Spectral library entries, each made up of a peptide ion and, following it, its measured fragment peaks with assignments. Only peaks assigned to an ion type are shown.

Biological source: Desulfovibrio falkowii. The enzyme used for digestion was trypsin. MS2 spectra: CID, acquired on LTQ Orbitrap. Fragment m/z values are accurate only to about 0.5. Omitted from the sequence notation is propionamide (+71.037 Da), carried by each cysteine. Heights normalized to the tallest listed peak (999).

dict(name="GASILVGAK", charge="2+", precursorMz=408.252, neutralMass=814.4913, mz=[399.2,487.3,687.4,541.0,344.3,442.0,600.2,328.9], I=[999,100,99,60,48,36,21,20], assignment=["parent-H2O++","y5","y7","b6","y7++","b5","y6","b4"])
Conf.: confident, 99%